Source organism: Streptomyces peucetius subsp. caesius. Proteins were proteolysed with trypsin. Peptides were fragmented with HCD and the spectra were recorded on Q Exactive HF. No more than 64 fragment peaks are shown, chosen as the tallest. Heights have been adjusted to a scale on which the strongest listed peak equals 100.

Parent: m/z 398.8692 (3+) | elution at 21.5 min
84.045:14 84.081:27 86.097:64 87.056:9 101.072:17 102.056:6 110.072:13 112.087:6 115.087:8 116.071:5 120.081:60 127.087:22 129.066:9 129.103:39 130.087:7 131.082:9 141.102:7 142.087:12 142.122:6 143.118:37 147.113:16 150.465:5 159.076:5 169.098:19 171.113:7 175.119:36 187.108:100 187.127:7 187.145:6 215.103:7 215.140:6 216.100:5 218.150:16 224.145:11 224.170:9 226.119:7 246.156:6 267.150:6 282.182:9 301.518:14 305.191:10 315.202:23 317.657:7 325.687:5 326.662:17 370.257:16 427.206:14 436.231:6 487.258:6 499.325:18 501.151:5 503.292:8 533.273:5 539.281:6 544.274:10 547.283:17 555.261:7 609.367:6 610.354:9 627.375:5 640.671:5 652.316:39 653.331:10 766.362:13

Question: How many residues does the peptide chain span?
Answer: A total of 10 residues.

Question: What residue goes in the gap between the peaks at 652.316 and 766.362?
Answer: The residue mass of asparagine (N) is 114.043, which matches the gap of 114.046.

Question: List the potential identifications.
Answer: DVLTNPQHDR [very high]

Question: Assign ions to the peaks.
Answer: 84.045 = imm(Q-NH3), 86.097 = imm(L/I), 87.056 = imm(N), 101.072 = imm(Q), 110.072 = imm(H), 112.087 = imm(R-NH3), 175.119 = y1, 187.108 = a2, 215.103 = b2, 317.657 = y5-H2O++, 326.662 = y5++, 427.206 = y3, 555.261 = y4, 652.316 = y5, 766.362 = y6